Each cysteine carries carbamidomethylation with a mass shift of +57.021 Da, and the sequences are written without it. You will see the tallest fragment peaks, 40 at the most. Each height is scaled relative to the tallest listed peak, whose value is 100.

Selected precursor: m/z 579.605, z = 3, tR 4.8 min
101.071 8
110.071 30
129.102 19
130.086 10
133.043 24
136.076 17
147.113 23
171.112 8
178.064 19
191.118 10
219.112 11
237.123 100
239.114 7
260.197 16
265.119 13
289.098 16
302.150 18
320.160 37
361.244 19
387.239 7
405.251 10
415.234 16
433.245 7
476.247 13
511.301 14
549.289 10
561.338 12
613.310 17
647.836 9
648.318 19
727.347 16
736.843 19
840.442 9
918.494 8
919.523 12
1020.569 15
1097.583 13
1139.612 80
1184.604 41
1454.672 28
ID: TYCQSGSLLNHNTNK (confident, 99%)
Modifications: only the fixed ones
Monoisotopic mass: 1735.7948 Da
Bond coverage: 8 of 14
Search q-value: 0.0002
Precursor neutral mass: 1735.793 Da
Stretches of unproven order: T1-Y2, C3-Q4, G6-L8, N12-N14
Peak identities:
101.071 8 Imm-Q
110.071 30 Imm-H
129.102 19 y1-H2O
130.086 10 y1-NH3
133.043 24 Imm-C(cam)
136.076 17 Imm-Y
147.113 23 y1
171.112 8 unknown
178.064 19 unknown
191.118 10 unknown
219.112 11 unknown
237.123 100 a2
239.114 7 unknown
260.197 16 unknown
265.119 13 b2
289.098 16 int. CQ
302.150 18 unknown
320.160 37 unknown
361.244 19 unknown
387.239 7 unknown
405.251 10 unknown
415.234 16 unknown
433.245 7 unknown
476.247 13 y4
511.301 14 unknown
549.289 10 y10(2+)
561.338 12 unknown
613.310 17 y5
647.836 9 y12-H2O(2+)
648.318 19 y12-NH3(2+)
727.347 16 y6
736.843 19 y13(2+)
840.442 9 y7
918.494 8 unknown
919.523 12 unknown
1020.569 15 unknown
1097.583 13 y10
1139.612 80 unknown
1184.604 41 y11
1454.672 28 y13-H2O

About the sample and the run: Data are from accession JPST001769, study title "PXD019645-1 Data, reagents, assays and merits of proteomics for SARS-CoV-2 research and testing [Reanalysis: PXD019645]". The sample was digested using trypsin. Spectra from Orbitrap Fusion Lumos.